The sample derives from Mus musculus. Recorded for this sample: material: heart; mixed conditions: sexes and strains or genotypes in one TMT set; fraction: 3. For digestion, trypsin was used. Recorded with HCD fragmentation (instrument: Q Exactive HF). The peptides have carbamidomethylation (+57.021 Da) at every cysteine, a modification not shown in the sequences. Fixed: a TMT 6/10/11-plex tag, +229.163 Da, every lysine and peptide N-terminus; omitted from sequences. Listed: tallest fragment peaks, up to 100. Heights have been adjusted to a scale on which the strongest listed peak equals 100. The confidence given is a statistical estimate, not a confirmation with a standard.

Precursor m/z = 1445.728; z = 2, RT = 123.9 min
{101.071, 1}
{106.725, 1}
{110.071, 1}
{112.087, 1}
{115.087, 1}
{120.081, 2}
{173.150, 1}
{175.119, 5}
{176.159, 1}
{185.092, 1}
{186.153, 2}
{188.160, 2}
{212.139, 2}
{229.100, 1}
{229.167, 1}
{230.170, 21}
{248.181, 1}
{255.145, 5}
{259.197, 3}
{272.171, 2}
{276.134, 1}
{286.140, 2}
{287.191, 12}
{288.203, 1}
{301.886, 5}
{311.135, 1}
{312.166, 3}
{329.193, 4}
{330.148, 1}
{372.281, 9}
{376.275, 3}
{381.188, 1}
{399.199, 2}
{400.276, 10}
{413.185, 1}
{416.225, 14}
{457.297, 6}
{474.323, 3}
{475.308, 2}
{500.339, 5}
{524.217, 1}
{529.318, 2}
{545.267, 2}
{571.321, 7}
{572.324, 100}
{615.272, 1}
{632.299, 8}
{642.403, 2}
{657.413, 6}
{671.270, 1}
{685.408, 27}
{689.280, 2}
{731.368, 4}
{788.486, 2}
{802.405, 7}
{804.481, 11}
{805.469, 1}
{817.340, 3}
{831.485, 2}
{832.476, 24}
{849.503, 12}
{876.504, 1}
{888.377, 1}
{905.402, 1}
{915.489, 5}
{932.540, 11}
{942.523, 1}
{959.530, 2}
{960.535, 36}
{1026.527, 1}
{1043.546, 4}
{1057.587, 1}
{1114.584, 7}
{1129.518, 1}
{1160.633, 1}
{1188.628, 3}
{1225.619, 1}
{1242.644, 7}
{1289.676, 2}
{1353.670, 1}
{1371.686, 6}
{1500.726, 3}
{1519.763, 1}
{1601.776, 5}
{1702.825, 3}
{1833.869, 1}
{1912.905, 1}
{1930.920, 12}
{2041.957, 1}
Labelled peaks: y(1) = 175.12; y(2) = 272.17; y(3) = 329.19; y(4) = 416.23; y(5) = 545.27; y(6) = 632.30; y(7) = 731.37; y(8) = 802.41; y(9) = 915.49; y(10) = 1043.55; y(11) = 1114.58; y(12) = 1242.64; y(13) = 1371.69; y(14) = 1500.73; y(15) = 1601.78; y(16) = 1702.83; y(17) = 1833.87; y(18) = 1930.92; b(1) = 287.19; b(2) = 400.28; b(3) = 457.30; b(4) = 572.32; b(5) = 685.41; b(6) = 832.48; b(7) = 960.54; b(8) = 1057.59; b(9) = 1188.63; b(10) = 1289.68; b(12) = 1519.76; y(2)-NH3 = 255.15; y(3)-NH3 = 312.17; y(4)-NH3 = 399.20; y(6)-NH3 = 615.27; y(10)-NH3 = 1026.53; y(12)-NH3 = 1225.62; y(13)-H2O = 1353.67; y(18)-H2O = 1912.91; y(19)-NH3 = 2041.96; b(7)-H2O = 942.52; a(1) = 259.20; a(2) = 372.28; a(5) = 657.41; a(6) = 804.48; a(7) = 932.54; a(9) = 1160.63; int. PM = 229.10; int. FQ = 276.13; int. LGD = 286.14; int. PMT = 330.15; int. PMTTEE = 689.28; Imm-Q = 101.07; Imm-R-NH3 = 112.09; Imm-F = 120.08; cleaved tag = 230.17
Proposed peptides:
1) GLGDIFQPMTTEEQAQLAVSESGPR (0.99)
Monoisotopic mass: 2889.4381 Da
Cleavages seen: 24 of 24
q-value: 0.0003
From protein: Perilipin-4 (Plin4, O88492)
Protein positions: 1191-1215
Species: Mus musculus
Precursor neutral mass: 2889.441 Da
Residues whose order the peaks leave open: none